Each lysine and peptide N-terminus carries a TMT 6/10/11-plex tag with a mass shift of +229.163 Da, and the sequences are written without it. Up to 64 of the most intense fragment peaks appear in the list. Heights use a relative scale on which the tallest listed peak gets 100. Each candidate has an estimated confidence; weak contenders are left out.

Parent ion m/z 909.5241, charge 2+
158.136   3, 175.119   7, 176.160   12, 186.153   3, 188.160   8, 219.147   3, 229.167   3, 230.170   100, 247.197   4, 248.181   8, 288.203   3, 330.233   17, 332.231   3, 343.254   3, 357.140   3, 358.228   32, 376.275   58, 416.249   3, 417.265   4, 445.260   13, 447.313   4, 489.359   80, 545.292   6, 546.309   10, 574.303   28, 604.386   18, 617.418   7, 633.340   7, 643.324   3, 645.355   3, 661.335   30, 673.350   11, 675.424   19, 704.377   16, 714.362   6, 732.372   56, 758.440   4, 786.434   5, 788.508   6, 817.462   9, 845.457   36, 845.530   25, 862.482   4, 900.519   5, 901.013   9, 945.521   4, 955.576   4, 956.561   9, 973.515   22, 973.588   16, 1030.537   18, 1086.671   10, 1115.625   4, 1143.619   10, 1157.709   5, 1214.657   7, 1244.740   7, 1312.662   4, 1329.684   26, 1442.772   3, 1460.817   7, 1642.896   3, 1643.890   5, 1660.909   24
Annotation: intact tag at 230.17, y2 at 489.36, y1 at 376.28, b5 at 732.37, b6 at 845.46, b1 at 358.23, b4 at 661.34, b3 at 574.30, b11 at 1329.68, y6 at 845.53, b7 at 973.52, y4 at 675.42, b8 at 1030.54, y3 at 604.39, a1 at 330.23, y7 at 973.59, a5 at 704.38, b2 at 445.26, b9 at 1143.62, a3 at 546.31, y8 at 1086.67, p-NH3++ at 901.01, a6 at 817.46, y7-NH3 at 956.56, b10 at 1214.66, y10 at 1244.74, a4 at 633.34, y12 at 1460.82, b5-H2O at 714.36, y5 at 788.51, p-H2O++ at 900.52, y9 at 1157.71, a7 at 945.52, a9 at 1115.63, b11-NH3 at 1312.66, a2 at 417.27, y7-H2O at 955.58, b4-H2O at 643.32, b12 at 1442.77
Proposed peptide: QSESAIQGLADIK [confident, 99%]
Modified residues: only the fixed ones; Chemical formula: C73[13C]8H138N18[15N]2O26; Error: +2.0 ppm; Cleavages seen: 12 of 12; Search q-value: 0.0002; Neutral mass: 1817.034 Da

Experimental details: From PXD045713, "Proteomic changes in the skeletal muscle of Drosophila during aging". Taxonomy: Drosophila melanogaster. Cleavage enzyme: trypsin. Precursors were fragmented using HCD; instrument: Orbitrap Fusion.